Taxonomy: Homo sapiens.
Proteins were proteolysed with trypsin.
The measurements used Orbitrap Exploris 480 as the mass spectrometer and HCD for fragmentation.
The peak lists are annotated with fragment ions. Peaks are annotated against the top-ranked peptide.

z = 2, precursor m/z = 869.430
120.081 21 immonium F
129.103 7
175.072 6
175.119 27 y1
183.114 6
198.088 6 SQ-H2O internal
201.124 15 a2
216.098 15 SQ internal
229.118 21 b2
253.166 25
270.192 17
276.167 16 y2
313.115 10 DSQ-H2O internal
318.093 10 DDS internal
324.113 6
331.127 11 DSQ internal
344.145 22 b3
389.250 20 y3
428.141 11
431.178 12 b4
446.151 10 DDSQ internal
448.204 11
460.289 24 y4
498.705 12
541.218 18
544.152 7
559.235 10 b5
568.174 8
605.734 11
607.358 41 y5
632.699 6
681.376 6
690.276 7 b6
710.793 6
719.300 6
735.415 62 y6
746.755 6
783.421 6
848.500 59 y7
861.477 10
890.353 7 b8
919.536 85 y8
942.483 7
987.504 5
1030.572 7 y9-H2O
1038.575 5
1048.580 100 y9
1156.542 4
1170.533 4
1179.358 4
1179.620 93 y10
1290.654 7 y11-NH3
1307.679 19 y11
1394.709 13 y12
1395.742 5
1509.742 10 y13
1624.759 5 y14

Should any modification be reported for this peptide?
No, none.

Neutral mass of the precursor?
Neutral mass: 1736.845 Da; formula: (m/z − 1.00728) × 2.

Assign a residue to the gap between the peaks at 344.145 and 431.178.
Peak-to-peak difference 87.033; matches serine (S), residue mass 87.032.

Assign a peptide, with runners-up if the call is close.
LDDSQMEALQFALTR
Confidence: 99%

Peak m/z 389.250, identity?
Assignment for m/z 389.250: y3, i.e. the last 3 residues (LTR), charge 1+.

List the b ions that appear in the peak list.
b2, b3, b4, b5, b6 and b8.